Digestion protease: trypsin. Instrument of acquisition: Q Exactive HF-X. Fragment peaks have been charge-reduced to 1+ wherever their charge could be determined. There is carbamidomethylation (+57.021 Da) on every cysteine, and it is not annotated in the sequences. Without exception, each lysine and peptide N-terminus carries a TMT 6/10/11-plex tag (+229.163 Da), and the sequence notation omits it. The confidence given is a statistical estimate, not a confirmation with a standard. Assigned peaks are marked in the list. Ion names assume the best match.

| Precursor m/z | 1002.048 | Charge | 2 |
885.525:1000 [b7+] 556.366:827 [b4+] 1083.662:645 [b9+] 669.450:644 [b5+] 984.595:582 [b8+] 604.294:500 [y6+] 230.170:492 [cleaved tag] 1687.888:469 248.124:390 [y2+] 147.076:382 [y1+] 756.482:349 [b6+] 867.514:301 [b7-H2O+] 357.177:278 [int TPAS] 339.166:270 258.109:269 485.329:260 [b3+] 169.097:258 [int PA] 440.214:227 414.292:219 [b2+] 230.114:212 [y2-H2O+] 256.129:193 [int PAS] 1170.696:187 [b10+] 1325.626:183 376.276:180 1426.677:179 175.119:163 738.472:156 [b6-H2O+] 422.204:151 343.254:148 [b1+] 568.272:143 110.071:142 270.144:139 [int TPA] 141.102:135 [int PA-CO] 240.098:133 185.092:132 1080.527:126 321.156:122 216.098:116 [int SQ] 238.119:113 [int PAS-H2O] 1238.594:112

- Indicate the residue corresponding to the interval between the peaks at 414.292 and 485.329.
  gap=71.037; residue=alanine (A); residue mass=71.037

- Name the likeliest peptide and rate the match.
  LAAAISEVVSQTPASTTQ (0.99)